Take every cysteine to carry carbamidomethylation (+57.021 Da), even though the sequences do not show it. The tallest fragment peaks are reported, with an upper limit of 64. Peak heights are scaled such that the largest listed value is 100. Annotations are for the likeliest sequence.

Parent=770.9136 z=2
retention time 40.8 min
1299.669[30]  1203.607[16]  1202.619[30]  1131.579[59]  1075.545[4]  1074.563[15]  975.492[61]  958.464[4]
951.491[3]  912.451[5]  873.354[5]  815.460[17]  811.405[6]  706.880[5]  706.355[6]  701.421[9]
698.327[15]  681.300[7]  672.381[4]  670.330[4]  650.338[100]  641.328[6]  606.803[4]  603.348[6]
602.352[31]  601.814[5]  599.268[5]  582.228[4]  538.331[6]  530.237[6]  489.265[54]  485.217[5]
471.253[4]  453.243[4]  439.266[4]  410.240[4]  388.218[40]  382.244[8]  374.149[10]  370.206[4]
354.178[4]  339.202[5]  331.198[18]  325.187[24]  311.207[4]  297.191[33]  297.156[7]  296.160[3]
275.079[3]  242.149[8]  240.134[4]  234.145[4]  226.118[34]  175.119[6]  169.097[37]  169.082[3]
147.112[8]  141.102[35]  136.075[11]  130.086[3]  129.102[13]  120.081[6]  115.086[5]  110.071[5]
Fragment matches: 147.112 y1 +K | 234.145 y2 +S | 331.198 y3 +P | 388.218 y4 +G | 489.265 y5 +T | 602.352 y6 +I | 701.421 y7 +V | 815.460 y8 +N | 975.492 y9 +C | 1074.563 y10 +V | 1131.579 y11 +G | 1202.619 y12 +A | 601.814 y12++ | 1299.669 y13 +P | 650.338 y13++ | 706.880 y14++ +L | 242.149 b3 +AGL | 339.202 b4 +P | 410.240 b5 +A | 129.102 y1-H2O | 130.086 y1-NH3 | 370.206 y4-H2O | 471.253 y5-H2O | 958.464 y9-NH3 | 641.328 y13-H2O++ | 311.207 a4 | 382.244 a5 | 141.102 PA-CO internal | 169.097 PA internal | 226.118 PAG internal | 275.079 CN internal | 325.187 PAGV internal | 374.149 VCN internal | 485.217 PAGVC internal
Peptide matches:
  AGLPAGVCNVITGPSK (0.99)
Monoisotopic mass: 1539.8079 Da; Error: +3.1 ppm; Share of listed intensity explained: 78%; Bond coverage: 14 of 15; Neutral mass: 1539.813 Da; Residues the ladder does not order: A1-G2

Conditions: Enzymatic digestion was performed using trypsin. Fragmentation was carried out by HCD, with Q Exactive as the instrument.